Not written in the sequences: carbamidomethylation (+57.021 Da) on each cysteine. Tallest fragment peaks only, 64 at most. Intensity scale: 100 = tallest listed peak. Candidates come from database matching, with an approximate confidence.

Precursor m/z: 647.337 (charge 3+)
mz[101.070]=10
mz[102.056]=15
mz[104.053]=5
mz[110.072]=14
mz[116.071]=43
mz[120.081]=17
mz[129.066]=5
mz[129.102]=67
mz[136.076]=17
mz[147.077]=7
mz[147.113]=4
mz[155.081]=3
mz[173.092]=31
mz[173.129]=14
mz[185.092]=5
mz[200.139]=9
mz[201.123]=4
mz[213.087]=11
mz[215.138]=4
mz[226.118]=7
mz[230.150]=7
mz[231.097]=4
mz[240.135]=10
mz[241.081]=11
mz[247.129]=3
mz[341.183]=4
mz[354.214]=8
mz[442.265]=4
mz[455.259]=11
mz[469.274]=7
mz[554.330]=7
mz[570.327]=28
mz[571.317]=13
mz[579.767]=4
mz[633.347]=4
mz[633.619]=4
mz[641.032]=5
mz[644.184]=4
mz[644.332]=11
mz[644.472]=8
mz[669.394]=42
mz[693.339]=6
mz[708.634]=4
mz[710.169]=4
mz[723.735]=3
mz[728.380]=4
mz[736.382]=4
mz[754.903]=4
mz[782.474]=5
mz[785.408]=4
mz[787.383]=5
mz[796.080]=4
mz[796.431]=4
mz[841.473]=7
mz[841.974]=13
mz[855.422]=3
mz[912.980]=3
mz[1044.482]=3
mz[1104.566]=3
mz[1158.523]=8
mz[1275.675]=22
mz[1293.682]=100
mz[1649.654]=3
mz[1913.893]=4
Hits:
#1 AKEIESEEQNLVTKGPAP: 0.99
Modified residues: none; Monoisotopic mass: 1938.9898 Da; Matched intensity: 33%; Backbone bonds with an ion: 11 of 17; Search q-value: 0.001; Observed mass: 1938.989 Da; Order taken from the database: A1-K2, E3-I4, S6-E7, E8-Q9, G15-A17
Ions assigned:
mz[101.070]=10 = immonium Q
mz[102.056]=15 = immonium E
mz[104.053]=5 = unknown
mz[110.072]=14 = unknown
mz[116.071]=43 = y1
mz[120.081]=17 = unknown
mz[129.066]=5 = unknown
mz[129.102]=67 = unknown
mz[136.076]=17 = unknown
mz[147.077]=7 = unknown
mz[147.113]=4 = unknown
mz[155.081]=3 = unknown
mz[173.092]=31 = unknown
mz[173.129]=14 = unknown
mz[185.092]=5 = unknown
mz[200.139]=9 = b2
mz[201.123]=4 = unknown
mz[213.087]=11 = unknown
mz[215.138]=4 = unknown
mz[226.118]=7 = int(GPA)
mz[230.150]=7 = unknown
mz[231.097]=4 = unknown
mz[240.135]=10 = unknown
mz[241.081]=11 = unknown
mz[247.129]=3 = unknown
mz[341.183]=4 = y4
mz[354.214]=8 = int(KGPA)
mz[442.265]=4 = b4
mz[455.259]=11 = int(QNLV)
mz[469.274]=7 = y5
mz[554.330]=7 = unknown
mz[570.327]=28 = y6
mz[571.317]=13 = b5
mz[579.767]=4 = b10 2+
mz[633.347]=4 = unknown
mz[633.619]=4 = unknown
mz[641.032]=5 = unknown
mz[644.184]=4 = unknown
mz[644.332]=11 = unknown
mz[644.472]=8 = unknown
mz[669.394]=42 = y7
mz[693.339]=6 = unknown
mz[708.634]=4 = unknown
mz[710.169]=4 = unknown
mz[723.735]=3 = unknown
mz[728.380]=4 = unknown
mz[736.382]=4 = b13 2+
mz[754.903]=4 = unknown
mz[782.474]=5 = y8
mz[785.408]=4 = unknown
mz[787.383]=5 = b7
mz[796.080]=4 = unknown
mz[796.431]=4 = unknown
mz[841.473]=7 = unknown
mz[841.974]=13 = unknown
mz[855.422]=3 = unknown
mz[912.980]=3 = b17 2+
mz[1044.482]=3 = b9
mz[1104.566]=3 = unknown
mz[1158.523]=8 = b10
mz[1275.675]=22 = unknown
mz[1293.682]=100 = unknown
mz[1649.654]=3 = unknown
mz[1913.893]=4 = unknown

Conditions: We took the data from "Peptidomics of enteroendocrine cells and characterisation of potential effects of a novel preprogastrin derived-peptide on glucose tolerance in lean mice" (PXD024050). Sample species: Mus musculus. These are peptides measured without any protease digest. The instrument used was Q Exactive.